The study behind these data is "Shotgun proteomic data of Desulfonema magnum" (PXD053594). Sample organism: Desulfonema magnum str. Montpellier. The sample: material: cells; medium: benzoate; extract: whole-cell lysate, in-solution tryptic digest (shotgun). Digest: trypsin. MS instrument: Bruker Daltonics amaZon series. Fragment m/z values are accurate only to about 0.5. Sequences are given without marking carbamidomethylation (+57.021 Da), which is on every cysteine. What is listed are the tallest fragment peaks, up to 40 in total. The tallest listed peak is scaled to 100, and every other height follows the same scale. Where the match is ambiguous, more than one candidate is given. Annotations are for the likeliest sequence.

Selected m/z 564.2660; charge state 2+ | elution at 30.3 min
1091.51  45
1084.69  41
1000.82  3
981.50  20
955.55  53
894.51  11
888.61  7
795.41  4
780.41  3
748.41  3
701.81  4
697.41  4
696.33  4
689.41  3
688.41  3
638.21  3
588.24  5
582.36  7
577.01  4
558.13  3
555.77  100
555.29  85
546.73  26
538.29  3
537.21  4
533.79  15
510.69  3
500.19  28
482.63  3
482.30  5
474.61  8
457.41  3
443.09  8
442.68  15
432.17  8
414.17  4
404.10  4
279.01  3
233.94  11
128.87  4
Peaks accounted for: {"prec-H2O 2+": 555.29, "y9 2+": 500.19, "b10": 981.50, "b9": 894.51, "y2": 233.94, "b5": 432.17, "b5-H2O": 414.17, "b8": 795.41}
Match: AGSTDYEAVSK (prob. 99%)
PTMs: none
Matched intensity: 30%
Bonds covered: 5 of 10
Taxon: Desulfonema magnum
Precursor neutral mass: 1126.517 Da